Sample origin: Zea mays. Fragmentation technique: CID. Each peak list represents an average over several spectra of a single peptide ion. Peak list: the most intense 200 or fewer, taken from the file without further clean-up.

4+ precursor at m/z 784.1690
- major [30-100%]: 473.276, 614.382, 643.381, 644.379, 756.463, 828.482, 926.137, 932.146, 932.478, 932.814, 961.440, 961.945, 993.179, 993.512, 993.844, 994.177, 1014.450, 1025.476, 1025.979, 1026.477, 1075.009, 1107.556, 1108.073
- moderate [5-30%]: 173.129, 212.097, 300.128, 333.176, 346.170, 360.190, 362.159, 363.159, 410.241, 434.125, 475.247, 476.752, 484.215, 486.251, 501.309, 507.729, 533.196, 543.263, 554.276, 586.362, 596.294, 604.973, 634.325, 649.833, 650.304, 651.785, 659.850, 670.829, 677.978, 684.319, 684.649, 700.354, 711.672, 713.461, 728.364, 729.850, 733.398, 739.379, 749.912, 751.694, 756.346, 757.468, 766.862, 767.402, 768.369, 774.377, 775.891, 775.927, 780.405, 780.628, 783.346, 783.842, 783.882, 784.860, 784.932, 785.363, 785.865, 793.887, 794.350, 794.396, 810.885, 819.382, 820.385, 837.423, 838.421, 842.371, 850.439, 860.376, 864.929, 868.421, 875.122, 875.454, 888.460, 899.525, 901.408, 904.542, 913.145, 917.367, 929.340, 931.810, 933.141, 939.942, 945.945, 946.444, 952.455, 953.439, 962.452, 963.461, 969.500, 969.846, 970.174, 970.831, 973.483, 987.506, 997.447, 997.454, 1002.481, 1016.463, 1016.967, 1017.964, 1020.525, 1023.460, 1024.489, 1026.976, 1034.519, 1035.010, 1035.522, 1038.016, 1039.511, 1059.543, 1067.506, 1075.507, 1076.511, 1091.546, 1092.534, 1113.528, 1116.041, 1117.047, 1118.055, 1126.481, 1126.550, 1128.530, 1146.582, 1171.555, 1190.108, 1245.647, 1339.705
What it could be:
1) GVAIGNGLTHPVAQVATHADSAYFLGLLNAR: 0.90
Modified residues: none
Explained intensity: 31%
Order taken from the database: G1-V2, G5-H10, P11-A19, D20-A22, N29-R31
Assignments: y29+++ iso1 (993.512), y6+ (643.381), y27+++ iso1 (932.146), y27+++ iso3 (932.814), y29+++ iso2 (993.844), y21++ (1107.556), y27+++ iso2 (932.478), y7+ (756.463), y21++ iso1 (1108.073), y29+++ (993.179), y29+++ iso3 (994.177), y6+ iso1 (644.379), y4+ (473.276), y27+++ (931.810), y28+++ iso2 (970.174), b22++ iso1 (1035.010), b22++ (1034.519), y28+++ iso1 (969.846), b22++ iso2 (1035.522), y28+++ (969.500), y3+ (360.190), y5+ (586.362), y12+ (1339.705), b23++ (1116.041), b14-NH3++ (649.833), y7+ iso1 (757.468)